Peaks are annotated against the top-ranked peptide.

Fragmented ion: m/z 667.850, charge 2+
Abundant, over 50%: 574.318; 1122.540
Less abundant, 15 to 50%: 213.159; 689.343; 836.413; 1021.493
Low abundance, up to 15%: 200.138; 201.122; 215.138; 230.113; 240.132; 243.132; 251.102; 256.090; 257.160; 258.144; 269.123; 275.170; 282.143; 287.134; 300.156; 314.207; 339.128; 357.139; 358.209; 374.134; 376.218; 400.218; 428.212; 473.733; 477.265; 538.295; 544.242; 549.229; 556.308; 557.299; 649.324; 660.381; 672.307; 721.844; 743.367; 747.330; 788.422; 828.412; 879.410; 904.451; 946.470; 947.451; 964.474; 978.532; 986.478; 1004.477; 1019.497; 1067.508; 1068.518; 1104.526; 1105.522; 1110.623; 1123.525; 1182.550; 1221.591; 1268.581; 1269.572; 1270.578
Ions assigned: {"y2": 275.17, "y3": 376.22, "y4": 477.27, "y5": 574.32, "y6": 689.34, "y7": 836.41, "y8": 964.47, "y9": 1021.49, "y10": 1122.54, "b2": 213.16, "b3": 314.21, "y2-H2O": 257.16, "y2-NH3": 258.14, "y3-H2O": 358.21, "y5-H2O": 556.31, "y8-H2O": 946.47, "y8-NH3": 947.45, "y8-H2O^2": 473.73, "y10-H2O": 1104.53, "y10-NH3": 1105.52, "b7-H2O": 743.37, "VT internal": 201.12, "TQ internal": 230.11, "TGQ-H2O internal": 269.12, "PTT-H2O internal": 282.14, "TGQ internal": 287.13, "PTT internal": 300.16, "PTTQ internal": 428.21}
Top hit: LVTGQFDPTTQK [0.99]
Molecular formula: C59H95N15O20
Monoisotopic mass: 1333.6878 Da
Matched intensity: 71%
Cleavages seen: 9 of 11
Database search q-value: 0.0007
Neutral mass: 1333.685 Da

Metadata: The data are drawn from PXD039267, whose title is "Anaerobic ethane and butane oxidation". The sample: organism: enrichment culture dominated by Candidatus Alkanivorans nitratireducens; material: enrichment culture cells; treatment: butane and nitrate; time: Phase 2 (nitrite reduction after nitrate depletion); setting: anaerobic bioreactor. Proteins were digested with trypsin. Instrument: Q Exactive; fragmentation: HCD.